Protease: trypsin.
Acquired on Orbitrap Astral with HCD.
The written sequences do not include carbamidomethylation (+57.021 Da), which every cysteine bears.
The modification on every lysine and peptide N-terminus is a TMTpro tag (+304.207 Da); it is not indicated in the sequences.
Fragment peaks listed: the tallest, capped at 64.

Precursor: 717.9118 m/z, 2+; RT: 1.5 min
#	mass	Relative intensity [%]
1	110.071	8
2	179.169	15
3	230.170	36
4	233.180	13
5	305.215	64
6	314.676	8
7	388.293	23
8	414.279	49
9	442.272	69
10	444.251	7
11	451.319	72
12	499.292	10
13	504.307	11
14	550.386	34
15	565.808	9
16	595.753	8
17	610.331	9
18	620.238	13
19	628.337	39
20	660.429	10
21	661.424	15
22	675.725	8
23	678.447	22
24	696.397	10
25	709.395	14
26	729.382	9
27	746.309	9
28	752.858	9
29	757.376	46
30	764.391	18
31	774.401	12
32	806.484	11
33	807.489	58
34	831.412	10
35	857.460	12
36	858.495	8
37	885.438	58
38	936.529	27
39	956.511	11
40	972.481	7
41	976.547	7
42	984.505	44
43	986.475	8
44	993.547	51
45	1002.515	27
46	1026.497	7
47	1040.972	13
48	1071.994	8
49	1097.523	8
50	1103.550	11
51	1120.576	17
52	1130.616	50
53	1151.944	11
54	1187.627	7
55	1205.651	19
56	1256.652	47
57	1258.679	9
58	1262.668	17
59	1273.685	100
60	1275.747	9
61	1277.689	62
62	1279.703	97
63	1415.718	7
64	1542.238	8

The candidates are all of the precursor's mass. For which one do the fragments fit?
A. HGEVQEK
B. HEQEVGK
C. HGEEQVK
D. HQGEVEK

Option C, HGEEQVK. Matches (b and y ions) = 8 for A, 4 for B, 12 for C and 4 for D.

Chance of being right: 0.99
What each peak is: 110.07 (immonium H), 305.22 (intact tag), 414.28 (a1), 442.27 (b1), 451.32 (y1), 499.29 (b2), 550.39 (y2), 610.33 (b3-H2O), 628.34 (b3), 661.42 (y3-NH3), 678.45 (y3), 709.40 (prec-NH3++), 729.38 (a4), 757.38 (b4), 807.49 (y4), 885.44 (b5), 936.53 (y5), 956.51 (a6), 984.51 (b6), 993.55 (y6)